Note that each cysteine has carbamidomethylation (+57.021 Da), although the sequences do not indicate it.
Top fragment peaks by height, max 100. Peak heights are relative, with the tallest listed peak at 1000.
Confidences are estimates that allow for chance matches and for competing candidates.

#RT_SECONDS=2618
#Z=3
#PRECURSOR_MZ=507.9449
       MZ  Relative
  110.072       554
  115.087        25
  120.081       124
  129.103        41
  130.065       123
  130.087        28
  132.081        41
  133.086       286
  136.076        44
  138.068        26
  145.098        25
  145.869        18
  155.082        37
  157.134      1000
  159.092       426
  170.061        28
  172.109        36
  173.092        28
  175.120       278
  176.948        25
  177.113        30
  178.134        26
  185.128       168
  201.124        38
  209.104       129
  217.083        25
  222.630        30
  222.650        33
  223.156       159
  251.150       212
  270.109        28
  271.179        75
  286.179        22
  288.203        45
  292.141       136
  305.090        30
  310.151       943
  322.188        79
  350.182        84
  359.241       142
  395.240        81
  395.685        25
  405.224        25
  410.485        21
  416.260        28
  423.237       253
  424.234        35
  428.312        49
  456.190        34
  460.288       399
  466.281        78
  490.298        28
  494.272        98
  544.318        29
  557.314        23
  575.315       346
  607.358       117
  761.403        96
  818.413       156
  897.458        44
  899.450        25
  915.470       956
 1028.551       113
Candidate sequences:
- AITAHLPGWDTALR | 98%
Modifications: none
Theoretical neutral mass: 1520.8100 Da
Precursor error: +1.9 ppm
Explained intensity: 83%
Bond coverage: 11 of 13
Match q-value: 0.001
Source protein: PLP-dependent transferase (SMACR_08048, A0A8S8ZRG2)
Neutral mass: 1520.813 Da
Order taken from the database: A1-I2, A4-H5
Identified fragments: y(1) at 175.120 | y(2) at 288.203 | y(3) at 359.241 | y(4) at 460.288 | y(5) at 575.315 | y(6) at 761.403 | y(7) at 818.413 | y(8) at 915.470 | y(9) at 1028.551 | b(2) at 185.128 | b(3) at 286.179 | b(5) at 494.272 | b(6) at 607.358 | y(2)-NH3 at 271.179 | y(8)-H2O at 897.458 | a(2) at 157.134 | a(5) at 466.281 | internal TA-CO at 145.098 | internal PG at 155.082 | internal TA at 173.092 | internal AH at 209.104 | internal DT at 217.083 | internal HL-CO at 223.156 | internal HL at 251.150 | internal TAH-H2O at 292.141 | internal TAH at 310.151 | internal AHL at 322.188 | internal HLPG at 405.224 | internal ITAH at 423.237 | internal PGWD at 456.190 | Imm-H at 110.072 | Imm-W at 159.092

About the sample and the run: The sample originates from Sordaria macrospora. Conditions of this sample: genotype: wild type; medium: SWG medium. Proteins were subjected to digestion with trypsin. MS instrument: Q Exactive HF | fragmentation: HCD.